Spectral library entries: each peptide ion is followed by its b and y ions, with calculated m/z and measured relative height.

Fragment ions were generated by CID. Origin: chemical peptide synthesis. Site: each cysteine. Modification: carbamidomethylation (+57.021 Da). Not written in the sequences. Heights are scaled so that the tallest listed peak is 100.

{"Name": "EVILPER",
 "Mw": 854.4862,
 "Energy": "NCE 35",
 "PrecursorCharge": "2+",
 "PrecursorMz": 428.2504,
 "mz_values": [401.214, 514.298, 627.382, 229.118, 314.195, 342.202, 455.286, 257.653, 304.162, 175.119, 681.382, 726.451, 552.339],
 "intensity_values": [100, 15, 12, 5, 4, 3, 2, 1, 1, 1, 1, 1, 1],
 "ion": ["y3+", "y4+", "y5+", "b2+", "y5++", "b3+", "b4+", "y4++", "y2+", "y1+", "b6+", "y6+", "b5+"]}

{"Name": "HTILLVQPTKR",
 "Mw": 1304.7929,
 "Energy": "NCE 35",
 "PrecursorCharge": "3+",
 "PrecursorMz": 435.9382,
 "mz_values": [501.314, 578.366, 502.300, 584.874, 534.350, 251.161, 677.434, 629.373, 339.221, 465.282, 175.119, 364.724, 421.266, 239.114, 404.262, 477.808, 289.687, 728.441, 805.493, 403.250, 303.214, 315.190, 352.198, 841.525, 451.777, 233.145, 1003.594, 202.634, 152.111],
 "intensity_values": [100, 43, 23, 19, 19, 17, 16, 15, 13, 10, 7, 7, 6, 6, 5, 4, 3, 3, 3, 2, 2, 2, 2, 1, 1, 1, 1, 1, 1],
 "ion": ["y4+", "b5+", "b9++", "y10++", "y9++", "y4++", "b6+", "y5+", "b6++", "b4+", "y1+", "y6++", "y7++", "b2+", "y3+", "y8++", "b5++", "y6+", "b7+", "b7++", "y2+", "y5++", "b3+", "y7+", "b8++", "b4++", "b9+", "y3++", "y2++"]}

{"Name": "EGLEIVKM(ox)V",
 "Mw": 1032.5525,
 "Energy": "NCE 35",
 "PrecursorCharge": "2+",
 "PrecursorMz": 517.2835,
 "mz_values": [393.217, 492.285, 605.369, 458.744, 734.412, 641.350, 265.122, 769.445, 542.282, 429.198, 916.481, 300.155, 424.252, 187.071, 847.496, 367.709, 385.226, 904.517],
 "intensity_values": [100, 100, 50, 42, 32, 29, 28, 23, 18, 15, 11, 7, 6, 5, 3, 2, 1, 1],
 "ion": ["y3+", "y4+", "y5+", "b8++", "y6+", "b6+", "y2+", "b7+", "b5+", "b4+", "b8+", "b3+", "y7++", "b2+", "y7+", "y6++", "b7++", "y8+"]}

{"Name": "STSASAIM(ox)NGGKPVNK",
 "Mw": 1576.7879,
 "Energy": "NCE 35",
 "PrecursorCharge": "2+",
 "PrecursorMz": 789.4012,
 "mz_values": [457.277, 960.493, 1121.526, 695.361, 1073.577, 813.458, 699.415, 616.327, 651.845, 1144.614, 1317.647, 1231.646, 261.156, 505.225, 642.393, 879.388, 618.309, 585.372, 765.345, 1431.690, 993.431, 572.811, 434.188, 936.409, 716.348, 360.224, 537.292, 745.885, 1389.715, 1302.683, 347.156, 1218.578, 480.750, 659.327, 276.119, 561.266, 407.233],
 "intensity_values": [100, 48, 43, 34, 32, 23, 19, 18, 16, 16, 15, 15, 14, 10, 9, 9, 8, 8, 7, 6, 5, 5, 4, 4, 4, 3, 3, 3, 3, 2, 2, 2, 1, 1, 1, 1, 1],
 "ion": ["y4+", "y9+", "b12+", "y14++", "y10+", "y8+", "y7+", "y12++", "y13++", "y11+", "b14+", "y12+", "y2+", "b6+", "y6+", "b9+", "b7+", "y5+", "b8+", "b15+", "b11+", "y11++", "b5+", "b10+", "b15++", "y3+", "y10++", "y15++", "y14+", "y13+", "b4+", "b13+", "y9++", "b14++", "b3+", "b12++", "y8++"]}

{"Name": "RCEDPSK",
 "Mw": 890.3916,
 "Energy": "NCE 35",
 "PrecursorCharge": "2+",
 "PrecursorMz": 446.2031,
 "mz_values": [561.209, 331.198, 368.153, 329.634, 745.293, 234.145, 147.113, 575.267, 373.150, 658.261, 288.137, 317.139, 735.298],
 "intensity_values": [100, 71, 29, 4, 4, 4, 4, 2, 1, 1, 1, 1, 1],
 "ion": ["b4+", "y3+", "y6++", "b5++", "b6+", "y2+", "y1+", "y5+", "b6++", "b5+", "y5++", "b2+", "y6+"]}

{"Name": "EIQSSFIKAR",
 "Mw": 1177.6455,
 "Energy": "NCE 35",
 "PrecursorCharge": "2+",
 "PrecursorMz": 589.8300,
 "mz_values": [808.468, 468.767, 936.526, 634.404, 525.309, 721.436, 374.251, 487.335, 246.156, 371.193, 243.134, 404.737, 1004.541, 805.409, 175.119, 545.257, 361.221, 458.225, 692.325, 933.504],
 "intensity_values": [100, 79, 51, 48, 39, 39, 30, 30, 18, 11, 7, 6, 6, 5, 4, 3, 3, 2, 2, 1],
 "ion": ["y7+", "y8++", "y8+", "y5+", "y9++", "y6+", "y3+", "y4+", "y2+", "b3+", "b2+", "y7++", "b9+", "b7+", "y1+", "b5+", "y6++", "b4+", "b6+", "b8+"]}

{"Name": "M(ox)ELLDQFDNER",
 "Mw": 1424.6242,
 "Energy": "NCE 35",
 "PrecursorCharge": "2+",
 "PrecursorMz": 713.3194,
 "mz_values": [923.385, 1036.469, 390.169, 680.300, 808.358, 1149.553, 533.231, 618.280, 277.085, 503.253, 418.204, 746.339, 1008.434, 893.407, 575.280, 304.162, 1251.520, 1122.477, 1278.596, 518.738, 639.802, 340.654, 404.683],
 "intensity_values": [100, 65, 61, 41, 41, 28, 28, 24, 22, 21, 16, 10, 10, 10, 5, 5, 5, 3, 1, 1, 1, 1, 1],
 "ion": ["y7+", "y8+", "b3+", "y5+", "y6+", "y9+", "y4+", "b5+", "b2+", "b4+", "y3+", "b6+", "b8+", "b7+", "y9++", "y2+", "b10+", "b9+", "y10+", "y8++", "y10++", "y5++", "y6++"]}

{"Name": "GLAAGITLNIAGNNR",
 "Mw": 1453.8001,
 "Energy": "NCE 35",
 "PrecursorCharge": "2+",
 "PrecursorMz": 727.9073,
 "mz_values": [460.226, 972.522, 995.588, 531.263, 758.390, 924.551, 871.474, 697.424, 483.293, 1142.628, 644.347, 584.340, 607.336, 642.855, 403.205, 1166.653, 1085.606, 1052.610, 811.467, 289.162, 370.208, 313.187, 1280.696, 242.150, 1213.665, 571.817, 699.397, 1284.702, 543.307, 486.765, 436.241],
 "intensity_values": [100, 76, 59, 57, 53, 29, 28, 22, 21, 21, 20, 13, 12, 11, 10, 10, 10, 9, 8, 6, 6, 3, 3, 3, 2, 2, 1, 1, 1, 1, 1],
 "ion": ["y4+", "y9+", "b11+", "y5+", "y7+", "b10+", "y8+", "b8+", "b6+", "y11+", "y6+", "b7+", "y12++", "y13++", "y3+", "b13+", "y10+", "b12+", "b9+", "y2+", "b5+", "b4+", "b14+", "b3+", "y12+", "y11++", "y14++", "y13+", "y10++", "y9++", "y8++"]}